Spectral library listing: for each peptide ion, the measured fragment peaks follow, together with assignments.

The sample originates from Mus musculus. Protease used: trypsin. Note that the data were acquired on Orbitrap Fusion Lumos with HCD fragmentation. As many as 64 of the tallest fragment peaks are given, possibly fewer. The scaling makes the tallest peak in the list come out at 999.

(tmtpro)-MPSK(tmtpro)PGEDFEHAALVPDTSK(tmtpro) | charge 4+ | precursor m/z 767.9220
<pre>
110.07 : 416 (imm(H))
120.08 : 57 (imm(F))
136.08 : 58
178.26 : 136
209.10 : 47 (internal HA)
213.09 : 60 (internal PD)
230.17 : 167
305.21 : 111 (cleaved tag)
388.29 : 65
399.15 : 42 (internal PGED)
417.24 : 49 (y5-H2O++)
426.24 : 117 (y5++)
436.26 : 216 (b1)
451.32 : 276 (y1)
508.34 : 68
526.83 : 337 (b4++)
534.33 : 45
538.35 : 143 (y2)
612.66 : 77
612.99 : 218
621.99 : 520 (b11+++)
622.32 : 930 (b11+++ 13C)
630.81 : 71
636.67 : 105
639.33 : 127
639.40 : 327 (y3)
640.00 : 49
645.67 : 368 (b12+++)
646.00 : 966
654.33 : 58
660.35 : 77
668.38 : 53 (b7++)
669.35 : 451 (b13+++)
669.68 : 857 (b13+++ 13C)
675.26 : 52 (internal PGEDFE)
697.39 : 143
697.71 : 49
707.05 : 73 (b14+++)
707.38 : 126 (b14+++ 13C)
725.90 : 212 (b8++)
740.43 : 48
754.43 : 115 (y4)
799.43 : 116 (b9++)
799.93 : 136 (b9++ 13C)
834.92 : 77
849.95 : 49
850.46 : 100
851.48 : 999 (y5)
863.95 : 635 (b10++)
864.45 : 828 (b10++ 13C)
889.94 : 46
925.46 : 56
932.98 : 58
946.53 : 51
950.55 : 94 (y6)
968.00 : 60 (b12++)
968.50 : 87 (b12++ 13C)
1003.52 : 49 (b13++)
1004.02 : 84 (b13++ 13C)
1375.78 : 90
1378.77 : 52
1379.79 : 62
1380.81 : 100
1381.81 : 106
</pre>
Estimated probability: 99%

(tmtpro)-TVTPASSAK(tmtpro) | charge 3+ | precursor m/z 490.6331
<pre>
102.06 : 33
141.10 : 149 (internal PA-CO)
147.08 : 46 (internal SS-CO)
157.06 : 36 (internal SS-H2O)
159.08 : 46 (internal AS)
169.10 : 180 (internal PA)
175.07 : 35 (internal SS)
175.12 : 56
178.26 : 36
228.10 : 34
230.17 : 113
232.18 : 23
238.12 : 141 (internal PAS-H2O)
256.13 : 82 (internal PAS)
261.68 : 25 (y2++)
262.15 : 72
294.69 : 117
303.69 : 34
305.21 : 105 (cleaved tag)
307.14 : 54
329.22 : 28
343.21 : 74
352.22 : 25
374.70 : 29
378.27 : 22 (a1)
388.29 : 50
406.26 : 280 (b1)
418.30 : 29
420.99 : 36
423.75 : 47 (y6-H2O++)
450.32 : 24
451.32 : 704 (y1)
461.30 : 23
477.34 : 57 (a2)
487.32 : 54 (b2-H2O)
505.33 : 445 (b2)
522.36 : 422 (y2)
562.35 : 168
578.38 : 67 (a3)
580.31 : 45
588.37 : 487 (b3-H2O)
591.38 : 34 (y3-H2O)
605.38 : 43
606.38 : 999 (b3)
609.39 : 210 (y3)
651.35 : 50
654.89 : 29
655.39 : 41
655.89 : 45
656.39 : 77
656.89 : 105
657.40 : 110
660.40 : 81
678.41 : 25 (y4-H2O)
696.42 : 279 (y4)
746.48 : 35 (a5)
748.40 : 73
749.45 : 34 (y5-H2O)
767.46 : 81 (y5)
774.47 : 124 (b5)
843.49 : 43 (b6-H2O)
1154.65 : 33
1156.65 : 56
1160.67 : 32
</pre>
Estimated probability: 99%

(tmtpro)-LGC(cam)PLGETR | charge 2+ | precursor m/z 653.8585
<pre>
110.07 : 12
112.09 : 17 (imm(R-NH3))
136.08 : 13
158.09 : 25 (y1-NH3)
175.12 : 118 (y1)
178.26 : 60
183.15 : 24
200.14 : 12
211.14 : 19
230.17 : 102
232.14 : 77
232.18 : 16
259.14 : 47 (y2-NH3)
268.17 : 13 (internal PLG)
276.17 : 284 (y2)
305.21 : 63 (cleaved tag)
318.18 : 13
323.22 : 30
335.22 : 12
336.22 : 34
366.71 : 25
388.29 : 13
390.21 : 13
390.30 : 58 (a1)
397.21 : 29 (internal PLGE)
404.28 : 19
418.30 : 101 (b1)
423.25 : 13
427.19 : 17
445.20 : 21
451.32 : 43
462.23 : 33 (y4)
475.32 : 35 (b2)
544.34 : 29
607.36 : 52 (a3)
612.34 : 19
631.85 : 15
635.35 : 201 (b3)
644.85 : 32 (p-H2O++)
672.37 : 89 (y6)
732.40 : 17 (b4)
817.49 : 37 (a5)
832.40 : 32 (y7)
845.49 : 56 (b5)
872.40 : 14 (y8-NH3)
889.42 : 162 (y8)
902.51 : 39 (b6)
993.50 : 13
1002.51 : 48
1003.56 : 19 (a7)
1031.55 : 91 (b7)
1059.54 : 13
1075.60 : 13
1077.55 : 106
1089.56 : 16
1105.56 : 17
1129.55 : 23
1131.56 : 58
1132.56 : 134
1146.57 : 143
1149.59 : 926
1150.59 : 999
1177.58 : 66
1178.58 : 66
</pre>
Estimated probability: 99%

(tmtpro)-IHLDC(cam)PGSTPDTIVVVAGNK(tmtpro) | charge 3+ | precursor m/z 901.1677
<pre>
171.15 : 68 (internal VV-CO)
178.26 : 73
199.14 : 82 (internal VV)
213.09 : 137 (internal PD)
230.17 : 130
296.12 : 304 (internal TPD-H2O)
305.21 : 171 (cleaved tag)
307.14 : 61
314.13 : 351 (internal TPD)
325.15 : 68
381.21 : 57
388.29 : 175
390.30 : 75 (a1)
392.24 : 126 (b4++)
399.22 : 99
409.21 : 83
418.30 : 287 (b1)
426.75 : 75
427.22 : 139 (internal PDTI)
451.32 : 293 (y1)
458.26 : 123
472.25 : 320 (b5++)
475.28 : 56
520.78 : 74 (b6++)
526.29 : 115 (internal PDTIV)
527.36 : 56 (a2)
549.29 : 296 (b7++)
555.36 : 294 (b2)
565.36 : 236 (y2)
578.81 : 56
583.80 : 302 (b8-H2O++)
592.81 : 129 (b8++)
612.31 : 96
622.39 : 999 (y3)
625.32 : 376
629.33 : 55
634.33 : 489 (b9-H2O++)
643.33 : 268 (b9++)
668.44 : 171 (b3)
693.42 : 804 (y4)
749.37 : 250 (b11++)
772.88 : 79
777.89 : 97
781.88 : 103
783.47 : 448 (b4)
790.89 : 555 (b12-H2O++)
792.49 : 490 (y5)
799.89 : 327 (b12++)
842.44 : 67
847.43 : 195 (b13-H2O++)
852.49 : 95
856.44 : 148 (b13++)
891.56 : 301 (y6)
905.97 : 94 (b14++)
906.47 : 123 (b14++ 13C)
915.51 : 122 (a5)
943.50 : 498 (b5)
990.63 : 173 (y7)
1097.58 : 124 (b7)
1166.60 : 96 (b8-H2O)
1184.61 : 125 (b8)
1249.63 : 89
1267.64 : 260 (b9-H2O)
1285.65 : 206 (b9)
</pre>
Estimated probability: 99%

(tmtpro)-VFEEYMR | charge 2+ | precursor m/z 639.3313
<pre>
102.06 : 71 (imm(E))
104.05 : 61 (imm(M))
110.07 : 54
120.08 : 61 (imm(F))
136.08 : 161 (imm(Y))
158.09 : 95 (y1-NH3)
175.12 : 390 (y1)
178.25 : 49
178.26 : 137
197.13 : 86
210.03 : 63
230.17 : 211
242.15 : 51
277.12 : 53
289.13 : 70 (y2-NH3)
305.21 : 128 (cleaved tag)
321.16 : 52
338.18 : 999
376.29 : 52 (a1)
388.29 : 108
404.28 : 139 (b1)
406.16 : 69
434.26 : 73
451.32 : 387
469.22 : 130 (y3)
526.32 : 76
534.97 : 55
551.35 : 52 (b2)
564.40 : 214
565.30 : 64
580.68 : 189
581.01 : 104
581.35 : 77
590.84 : 61
598.27 : 153 (y4)
624.36 : 58
658.04 : 62
667.37 : 306
667.70 : 157
668.04 : 103
673.37 : 50
675.44 : 83
680.40 : 139 (b3)
692.47 : 103
712.37 : 106
747.75 : 60
748.08 : 56
809.44 : 257 (b4)
844.40 : 56
874.38 : 90 (y6)
922.49 : 78
940.48 : 244
972.50 : 114 (b5)
1048.49 : 99
1102.50 : 63
1103.50 : 91
1104.51 : 100
1117.52 : 494
1120.53 : 517
1121.53 : 755
1123.53 : 659
1148.52 : 54
1149.52 : 71
1151.54 : 54
</pre>
Estimated probability: 99%